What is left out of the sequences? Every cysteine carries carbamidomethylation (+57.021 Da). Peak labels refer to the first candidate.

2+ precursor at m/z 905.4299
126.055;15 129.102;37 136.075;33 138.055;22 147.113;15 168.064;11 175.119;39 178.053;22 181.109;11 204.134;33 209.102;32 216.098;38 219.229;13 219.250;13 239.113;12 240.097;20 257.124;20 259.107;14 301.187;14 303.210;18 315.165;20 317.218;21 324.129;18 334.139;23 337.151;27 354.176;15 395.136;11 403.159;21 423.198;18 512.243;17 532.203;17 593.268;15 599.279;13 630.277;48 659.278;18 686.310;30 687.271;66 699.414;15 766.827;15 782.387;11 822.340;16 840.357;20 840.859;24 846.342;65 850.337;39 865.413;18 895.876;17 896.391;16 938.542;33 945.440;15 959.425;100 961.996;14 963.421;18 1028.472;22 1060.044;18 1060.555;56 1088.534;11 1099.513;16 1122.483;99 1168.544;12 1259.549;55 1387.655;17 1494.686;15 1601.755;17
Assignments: 129.102 y1-H2O, 136.075 imm Y, 147.113 y1, 181.109 a2, 204.134 y2, 209.102 b2, 317.218 y3, 324.129 b3, 395.136 internal YAC, 423.198 b4, 630.277 b11²⁺, 782.387 y7, 865.413 b8, 945.440 y8, 1028.472 b9, 1099.513 b10, 1259.549 b11, 1387.655 y12, 1601.755 y14
Assignment: HADVSNQLYACYAIGK (0.99)
Formula: C79H120N22O25S | Share of listed intensity explained: 28% | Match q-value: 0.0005 | From protein: V-type proton ATPase subunit B, brain isoform (ATP6V1B2, P21281) | Protein positions: 415-430 | Neutral mass: 1808.845 Da

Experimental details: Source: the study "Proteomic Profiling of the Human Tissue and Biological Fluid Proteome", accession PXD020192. Biological source: Homo sapiens. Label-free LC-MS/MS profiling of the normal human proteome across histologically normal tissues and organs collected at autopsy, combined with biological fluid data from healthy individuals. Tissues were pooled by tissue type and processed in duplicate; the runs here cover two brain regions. Experimental condition: material: frontal cortex; clinical group: normal. Protein digestion was performed with trypsin. Instrument: Q Exactive HF, HCD.